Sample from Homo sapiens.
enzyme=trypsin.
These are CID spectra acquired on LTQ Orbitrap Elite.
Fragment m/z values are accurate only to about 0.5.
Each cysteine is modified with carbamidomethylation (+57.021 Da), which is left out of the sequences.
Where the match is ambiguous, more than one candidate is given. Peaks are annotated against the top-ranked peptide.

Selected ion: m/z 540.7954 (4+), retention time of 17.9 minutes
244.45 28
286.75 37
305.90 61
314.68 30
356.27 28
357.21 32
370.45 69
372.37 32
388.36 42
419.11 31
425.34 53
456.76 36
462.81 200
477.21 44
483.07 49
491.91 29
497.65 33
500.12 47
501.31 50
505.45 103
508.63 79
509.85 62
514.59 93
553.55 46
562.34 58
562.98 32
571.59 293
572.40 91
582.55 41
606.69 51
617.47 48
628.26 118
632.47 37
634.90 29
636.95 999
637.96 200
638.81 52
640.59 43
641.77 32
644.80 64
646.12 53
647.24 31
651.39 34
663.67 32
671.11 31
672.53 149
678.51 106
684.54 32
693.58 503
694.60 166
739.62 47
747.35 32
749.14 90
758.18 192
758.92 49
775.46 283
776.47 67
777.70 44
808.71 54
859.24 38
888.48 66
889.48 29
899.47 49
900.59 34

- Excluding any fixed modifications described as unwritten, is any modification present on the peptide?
  No modifications to list.

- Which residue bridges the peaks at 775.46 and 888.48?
  The difference is 113.02, which corresponds to leucine or isoleucine (L/I), residue mass 113.08.

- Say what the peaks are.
  372.37 y3 +KPK; 899.47 y8; 514.59 y9++ +K; 571.59 y10++ +N; 636.95 y11++ +M; 693.58 y12++ +I; 462.81 y12+++; 758.18 y13++ +E; 775.46 b7; 888.48 b8 +I; 505.45 y9-H2O++; 749.14 y13-H2O++; 776.47 b7 M+1; 889.48 b8 M+1; 900.59 y8 M+1

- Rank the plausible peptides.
  KTITTTEIMNKPEETAKPK
Confidence: 99%
Alternatives: none